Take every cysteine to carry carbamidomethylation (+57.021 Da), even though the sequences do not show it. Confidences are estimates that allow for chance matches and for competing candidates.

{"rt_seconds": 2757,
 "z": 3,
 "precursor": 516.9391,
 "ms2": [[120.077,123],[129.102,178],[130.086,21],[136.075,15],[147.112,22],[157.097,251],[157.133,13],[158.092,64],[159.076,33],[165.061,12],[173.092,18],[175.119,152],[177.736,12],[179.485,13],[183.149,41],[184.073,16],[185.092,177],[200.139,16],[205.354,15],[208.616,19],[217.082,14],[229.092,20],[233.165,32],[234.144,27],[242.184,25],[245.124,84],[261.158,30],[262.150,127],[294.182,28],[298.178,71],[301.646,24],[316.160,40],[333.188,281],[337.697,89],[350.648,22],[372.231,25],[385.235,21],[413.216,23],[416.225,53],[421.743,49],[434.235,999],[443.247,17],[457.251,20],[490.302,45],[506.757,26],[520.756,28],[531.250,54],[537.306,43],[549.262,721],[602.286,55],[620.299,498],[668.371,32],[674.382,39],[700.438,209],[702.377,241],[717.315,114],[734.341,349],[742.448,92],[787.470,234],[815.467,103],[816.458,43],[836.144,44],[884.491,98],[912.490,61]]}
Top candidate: SPLKEFLNADTASR
Probability correct: 99%
Modified residues: none
Monoisotopic mass: 1547.7944 Da
Precursor error: +0.7 ppm
Explained intensity: 77%
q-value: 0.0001
Protein: SWIB/MDM2 domain-containing protein (PF3D7_0518200, C0H4E7)
Residues: 59-72
Observed mass: 1547.795 Da
Peak assignments: 157.10 a2 | 158.09 y1-NH3 | 159.08 int(AS) | 173.09 int(TA) | 175.12 y1 | 185.09 b2 | 208.62 y4-H2O++ | 217.08 int(DT) | 233.17 int(FL-CO) | 242.18 int(LK) | 245.12 y2-NH3 | 261.16 int(FL) | 262.15 y2 | 298.18 b3 | 301.65 y6-H2O++ | 316.16 y3-NH3 | 333.19 y3 | 416.23 y4-H2O | 434.24 y4 | 531.25 y5-H2O | 537.31 b5-H2O | 549.26 y5 | 602.29 y6-H2O | 620.30 y6 | 674.38 a6 | 702.38 b6 | 717.32 y7-NH3 | 734.34 y7 | 787.47 a7 | 815.47 b7 | 912.49 b8-NH3

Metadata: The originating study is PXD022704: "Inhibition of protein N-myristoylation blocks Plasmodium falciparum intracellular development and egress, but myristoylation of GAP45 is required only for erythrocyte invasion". Sampled organism(s): Plasmodium falciparum 3D7. Conditions of this sample: strain: 3D7; material: schizont-stage parasites (saponin-lysed infected erythrocytes); treatment: vehicle (DMSO); time: 11 hours labelling, 34 to 45 hours post-invasion; medium: RPMI 1640 with Albumax II; extract: YnMyr-labelled proteins, neutravidin enriched. Cleaved with trypsin. Tandem mass spectra were obtained on Q Exactive.